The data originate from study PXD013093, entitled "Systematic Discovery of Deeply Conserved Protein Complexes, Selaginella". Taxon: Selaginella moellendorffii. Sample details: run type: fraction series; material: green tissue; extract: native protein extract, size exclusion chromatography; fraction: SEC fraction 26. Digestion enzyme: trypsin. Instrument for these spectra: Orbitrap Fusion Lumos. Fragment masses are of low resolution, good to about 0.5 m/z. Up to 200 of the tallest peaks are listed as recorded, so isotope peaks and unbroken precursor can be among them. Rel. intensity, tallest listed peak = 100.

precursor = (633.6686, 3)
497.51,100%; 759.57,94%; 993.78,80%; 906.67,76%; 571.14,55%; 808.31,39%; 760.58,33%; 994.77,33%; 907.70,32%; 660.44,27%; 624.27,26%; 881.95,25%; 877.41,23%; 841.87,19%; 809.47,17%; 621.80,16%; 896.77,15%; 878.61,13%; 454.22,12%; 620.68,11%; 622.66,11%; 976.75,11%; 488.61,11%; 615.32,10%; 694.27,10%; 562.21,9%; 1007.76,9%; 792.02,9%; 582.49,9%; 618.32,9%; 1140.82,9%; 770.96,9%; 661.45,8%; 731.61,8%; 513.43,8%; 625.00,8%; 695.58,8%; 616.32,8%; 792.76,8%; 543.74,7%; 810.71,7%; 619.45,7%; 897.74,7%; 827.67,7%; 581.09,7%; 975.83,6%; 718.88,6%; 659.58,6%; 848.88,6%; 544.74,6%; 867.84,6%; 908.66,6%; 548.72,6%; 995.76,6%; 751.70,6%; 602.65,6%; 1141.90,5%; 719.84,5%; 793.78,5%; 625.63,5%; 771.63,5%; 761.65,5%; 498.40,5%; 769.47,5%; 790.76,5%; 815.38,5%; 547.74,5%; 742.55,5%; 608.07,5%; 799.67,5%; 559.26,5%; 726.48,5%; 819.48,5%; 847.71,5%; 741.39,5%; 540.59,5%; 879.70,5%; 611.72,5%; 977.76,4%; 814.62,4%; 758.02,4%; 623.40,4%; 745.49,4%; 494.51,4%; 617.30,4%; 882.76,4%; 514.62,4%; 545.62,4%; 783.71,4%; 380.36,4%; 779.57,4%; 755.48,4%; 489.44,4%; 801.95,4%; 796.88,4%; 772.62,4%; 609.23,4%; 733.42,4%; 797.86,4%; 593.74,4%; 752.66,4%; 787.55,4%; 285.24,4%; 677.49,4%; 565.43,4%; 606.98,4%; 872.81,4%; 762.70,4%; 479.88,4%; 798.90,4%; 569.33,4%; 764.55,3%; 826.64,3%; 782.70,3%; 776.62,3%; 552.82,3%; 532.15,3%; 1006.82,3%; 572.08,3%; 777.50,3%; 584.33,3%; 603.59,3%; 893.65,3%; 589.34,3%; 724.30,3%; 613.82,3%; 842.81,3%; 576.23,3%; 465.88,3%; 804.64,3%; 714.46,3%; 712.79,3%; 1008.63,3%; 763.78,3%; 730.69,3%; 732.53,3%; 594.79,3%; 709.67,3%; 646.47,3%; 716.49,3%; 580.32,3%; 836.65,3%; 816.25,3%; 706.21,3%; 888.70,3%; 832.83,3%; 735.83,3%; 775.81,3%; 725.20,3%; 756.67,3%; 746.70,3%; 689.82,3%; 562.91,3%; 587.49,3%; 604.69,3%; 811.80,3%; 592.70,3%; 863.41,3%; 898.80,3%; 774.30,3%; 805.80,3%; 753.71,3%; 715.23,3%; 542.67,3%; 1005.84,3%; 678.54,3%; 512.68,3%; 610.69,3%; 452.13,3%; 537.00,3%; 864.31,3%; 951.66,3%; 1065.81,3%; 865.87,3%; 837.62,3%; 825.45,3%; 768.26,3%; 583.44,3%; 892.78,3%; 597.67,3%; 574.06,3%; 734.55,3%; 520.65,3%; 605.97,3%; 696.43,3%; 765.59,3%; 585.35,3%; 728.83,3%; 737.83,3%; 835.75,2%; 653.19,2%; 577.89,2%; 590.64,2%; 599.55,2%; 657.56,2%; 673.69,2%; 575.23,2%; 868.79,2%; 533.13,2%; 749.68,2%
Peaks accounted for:
- 454.22: b7++ or y4
- 488.61: y9-H2O++
- 497.51: y9++
- 513.43: b4
- 571.14: y10++
- 582.49: y5
- 583.44: y5 isotope
- 620.68: y11++
- 660.44: b5
- 661.45: b5 isotope
- 694.27: y12++
- 695.58: y6
- 696.43: y6 isotope
- 731.61: a6
- 759.57: b6
- 760.58: b6 isotope
- 792.02: b13++
- 808.31: y14++
- 841.87: b14++
- 877.41: b15++
- 881.95: y15++
- 896.77: y8
- 897.74: y8 isotope
- 906.67: b7
- 907.70: b7 isotope
- 993.78: y9
- 994.77: y9 isotope
- 1140.82: y10
- 1141.90: y10 isotope
Likeliest peptide: HFIDFVFPSNLQHVAK - 99%
Modified residues: none
Formula: C91H131N23O22
Error: +0.0 ppm
Intensity explained: 51%
Order not fixed by the main ion series: I3-D4, S9-N10, Q12-H13